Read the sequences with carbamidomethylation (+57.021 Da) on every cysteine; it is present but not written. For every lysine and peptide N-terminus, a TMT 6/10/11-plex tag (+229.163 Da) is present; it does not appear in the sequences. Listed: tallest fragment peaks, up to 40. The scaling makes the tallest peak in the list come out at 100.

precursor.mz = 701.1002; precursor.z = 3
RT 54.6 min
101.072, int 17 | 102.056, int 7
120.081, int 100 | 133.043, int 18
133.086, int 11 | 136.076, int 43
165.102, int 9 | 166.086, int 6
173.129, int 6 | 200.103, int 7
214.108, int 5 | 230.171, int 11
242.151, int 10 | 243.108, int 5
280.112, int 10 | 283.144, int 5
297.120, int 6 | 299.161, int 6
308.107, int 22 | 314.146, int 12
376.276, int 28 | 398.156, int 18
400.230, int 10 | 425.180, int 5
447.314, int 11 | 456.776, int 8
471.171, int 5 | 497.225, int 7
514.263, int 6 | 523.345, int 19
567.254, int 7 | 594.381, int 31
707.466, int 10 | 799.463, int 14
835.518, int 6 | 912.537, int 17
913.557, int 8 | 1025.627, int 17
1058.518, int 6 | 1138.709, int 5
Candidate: AQLQELLLQQIAFK
Estimated probability: 99%
Formula: C92[13C]8H167N21[15N]2O25
Precursor mass error: +3.6 ppm
Share of listed intensity explained: 50%
Bonds covered: 8 of 13
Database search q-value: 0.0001
Stretches of unproven order: A1-L6
Identified fragments: immonium Q (101.072); immonium E (102.056); immonium F (120.081); tag ion (230.171); int QL (242.151); y_1+ (376.276); y_2+ (523.345); y_3+ (594.381); y_4+ (707.466); y_5+ (835.518); b_6+ (912.537); b_7+ (1025.627); b_8+ (1138.709)

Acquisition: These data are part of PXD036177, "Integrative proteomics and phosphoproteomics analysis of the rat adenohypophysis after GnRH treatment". The sample was prepared from Rattus norvegicus. Adenohypophysis lysed in 8 M urea, reduced, alkylated, trypsin digested, TMT labelled, high-pH reverse-phase fractionated, IMAC phosphopeptide enrichment; EASY-nLC 1200 nanoLC coupled to Q Exactive HF-X, DDA, MaxQuant. The sample: material: adenohypophysis; multiplexed conditions: negative control and GnRH (gonadorelin) treated. Digestion: trypsin. Precursor fragmentation: HCD.